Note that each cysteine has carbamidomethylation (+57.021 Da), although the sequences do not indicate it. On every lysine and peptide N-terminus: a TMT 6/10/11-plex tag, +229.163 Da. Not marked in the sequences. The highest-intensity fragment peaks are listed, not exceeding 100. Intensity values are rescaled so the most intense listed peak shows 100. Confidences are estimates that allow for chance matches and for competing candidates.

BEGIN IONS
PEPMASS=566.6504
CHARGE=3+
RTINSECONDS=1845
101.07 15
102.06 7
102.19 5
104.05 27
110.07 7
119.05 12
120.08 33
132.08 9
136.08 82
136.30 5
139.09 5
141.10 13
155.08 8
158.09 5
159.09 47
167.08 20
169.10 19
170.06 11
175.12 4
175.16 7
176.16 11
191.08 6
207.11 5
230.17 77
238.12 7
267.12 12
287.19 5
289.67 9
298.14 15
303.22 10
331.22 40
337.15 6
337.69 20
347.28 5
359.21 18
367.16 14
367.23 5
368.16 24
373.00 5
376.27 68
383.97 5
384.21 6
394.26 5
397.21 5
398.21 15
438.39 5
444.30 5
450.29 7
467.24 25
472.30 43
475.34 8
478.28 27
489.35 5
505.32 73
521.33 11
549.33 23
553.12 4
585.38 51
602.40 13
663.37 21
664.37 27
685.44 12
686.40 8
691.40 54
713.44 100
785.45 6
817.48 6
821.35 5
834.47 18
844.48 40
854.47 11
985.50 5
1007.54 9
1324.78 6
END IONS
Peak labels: y1 (376.27), y2 (505.32), y3 (691.40), y4 (854.47), y5 (985.50), b1 (359.21), b2 (472.30), b3 (585.38), b4 (713.44), b5 (844.48), b6 (1007.54), y3-NH3^2 (337.69), a1 (331.22), a2 (444.30), a4 (685.44), imm(Q) (101.07), imm(E) (102.06), imm(M) (104.05), imm(Y) (136.08), imm(W) (159.09), whole tag (230.17)
Top hit: EILQMYWEK (high, 99%)
PTMs: only the fixed ones; Calculated mass: 1696.9264 Da; Precursor error: +1.7 ppm; Share of listed intensity explained: 59%; Bond coverage: 8 of 8; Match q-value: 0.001; Measured neutral mass: 1696.929 Da

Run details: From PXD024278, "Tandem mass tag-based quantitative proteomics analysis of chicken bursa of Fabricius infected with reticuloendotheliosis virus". Taxon: Gallus gallus. The sample: strain: specific-pathogen-free chicken; material: bursa of Fabricius; fraction: 5. Digestion protease: trypsin. These are HCD spectra acquired on Q Exactive Plus.